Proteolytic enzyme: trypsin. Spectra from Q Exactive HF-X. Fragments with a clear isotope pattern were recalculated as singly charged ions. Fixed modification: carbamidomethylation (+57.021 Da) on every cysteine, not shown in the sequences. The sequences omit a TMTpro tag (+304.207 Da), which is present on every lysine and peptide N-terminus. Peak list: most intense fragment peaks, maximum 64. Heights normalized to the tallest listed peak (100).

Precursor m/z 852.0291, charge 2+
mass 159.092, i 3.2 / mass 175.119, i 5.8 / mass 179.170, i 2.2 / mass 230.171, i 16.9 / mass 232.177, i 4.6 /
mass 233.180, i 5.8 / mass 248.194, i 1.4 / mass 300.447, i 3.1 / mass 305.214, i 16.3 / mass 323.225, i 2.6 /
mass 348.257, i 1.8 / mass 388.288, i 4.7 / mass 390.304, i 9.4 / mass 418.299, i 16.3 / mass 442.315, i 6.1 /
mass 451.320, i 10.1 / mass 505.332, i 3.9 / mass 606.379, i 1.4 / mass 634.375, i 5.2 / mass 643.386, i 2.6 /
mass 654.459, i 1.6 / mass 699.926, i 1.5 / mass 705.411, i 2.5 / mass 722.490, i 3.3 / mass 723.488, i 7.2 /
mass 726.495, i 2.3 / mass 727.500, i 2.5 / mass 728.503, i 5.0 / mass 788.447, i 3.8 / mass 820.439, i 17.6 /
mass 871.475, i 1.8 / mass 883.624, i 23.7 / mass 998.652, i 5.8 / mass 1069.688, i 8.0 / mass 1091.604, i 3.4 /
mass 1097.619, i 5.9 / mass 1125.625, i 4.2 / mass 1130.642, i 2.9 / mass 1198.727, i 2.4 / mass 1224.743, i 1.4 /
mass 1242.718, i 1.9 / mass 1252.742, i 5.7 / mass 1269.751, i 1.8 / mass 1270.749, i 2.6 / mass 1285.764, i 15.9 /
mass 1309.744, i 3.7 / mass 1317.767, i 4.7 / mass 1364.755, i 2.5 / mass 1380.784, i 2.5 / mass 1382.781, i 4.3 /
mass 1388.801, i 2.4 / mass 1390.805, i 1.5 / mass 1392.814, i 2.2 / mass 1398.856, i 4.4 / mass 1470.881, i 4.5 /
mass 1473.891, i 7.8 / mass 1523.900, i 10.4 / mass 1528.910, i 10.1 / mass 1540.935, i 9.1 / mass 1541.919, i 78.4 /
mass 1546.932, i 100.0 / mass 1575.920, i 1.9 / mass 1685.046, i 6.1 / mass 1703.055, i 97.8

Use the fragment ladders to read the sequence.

With m/z 852.0291 and charge 2+, the precursor has a neutral mass of 1702.044 Da.

The y ladder begins at 19.018 (water plus a proton) and is read from the C-terminus:
y1 451.320: +432.302 = K(+304.21)
y2 883.624: +432.304 = K(+304.21)
y3 998.652: +115.028 = D
y4 1069.688: +71.036 = A
y5 1198.727: +129.039 = E
y6 1285.764: +87.037 = S
The last y ion falls 417.29 short of MH+, which corresponds to L/I with the terminal +304.21

Stepping through the b ions from the N-terminus, beginning from a proton (1.007):
b1 418.299: +417.292 = L/I with the terminal +304.21
b2 505.332: +87.033 = S
b3 634.375: +129.043 = E
b4 705.411: +71.036 = A
b5 820.439: +115.028 = D
b6 1252.742: +432.303 = K(+304.21)
(MH+ - H2O) less the final b ion: 432.30 = K(+304.21)

The matched peptide is ISEADKK, calculated mass 1702.045 Da. Caveat: nothing in these steps tells L from I.

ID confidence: firm, 99%
Annotation: precursor at 1703.06, y_2 at 883.62, b_5 at 820.44, intact tag at 305.21, b_1 at 418.30, y_6 at 1285.76, y_1 at 451.32, a_1 at 390.30, y_4 at 1069.69, y_3 at 998.65, b_6 at 1252.74, b_3 at 634.38, b_2 at 505.33, y_6²⁺ at 643.39, b_4 at 705.41, y_5 at 1198.73, a_6 at 1224.74, a_3 at 606.38